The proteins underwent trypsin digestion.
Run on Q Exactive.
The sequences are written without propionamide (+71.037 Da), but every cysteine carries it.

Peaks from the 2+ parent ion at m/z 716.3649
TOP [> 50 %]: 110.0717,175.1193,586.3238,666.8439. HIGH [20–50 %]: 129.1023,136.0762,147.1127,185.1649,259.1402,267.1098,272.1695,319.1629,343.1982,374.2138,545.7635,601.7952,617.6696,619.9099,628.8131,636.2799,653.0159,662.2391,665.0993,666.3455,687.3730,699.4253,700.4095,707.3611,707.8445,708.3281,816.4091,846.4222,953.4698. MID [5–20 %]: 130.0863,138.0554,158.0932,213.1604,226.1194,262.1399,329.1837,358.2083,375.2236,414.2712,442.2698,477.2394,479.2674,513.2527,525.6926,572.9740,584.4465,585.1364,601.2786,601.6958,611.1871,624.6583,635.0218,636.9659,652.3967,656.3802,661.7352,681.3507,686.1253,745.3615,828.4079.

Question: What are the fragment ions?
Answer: y1 +K (147.1127), y2 +D (262.1399), y3 +G (319.1629), y6 +PGL (586.3238), y7 +T (687.3730), y8 +E (816.4091), y9 +H (953.4698), y9^2 (477.2394), y10^2 +H (545.7635), y12^2 +IE (666.8439), b2 +VI (213.1604), b4 +EH (479.2674), b6 +HE (745.3615), b7 +T (846.4222), y1-18 (129.1023), y1-17 (130.0863), y11-18^2 (601.2786), b7-18 (828.4079), a2 (185.1649), precursor-18^2 (707.3611), precursor-17^2 (707.8445), int(EH) (267.1098), immonium H (110.0717)

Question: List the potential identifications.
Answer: VIEHHETPGLGDK, probability 99%

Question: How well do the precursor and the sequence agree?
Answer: The calculated m/z is 716.3650, so the error is -0.1 ppm.

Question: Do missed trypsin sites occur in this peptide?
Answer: The peptide contains none.

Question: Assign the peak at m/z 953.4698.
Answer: The ion observed at m/z 953.4698 is y9. It represents the last 9 residues (HETPGLGDK), charge 1+.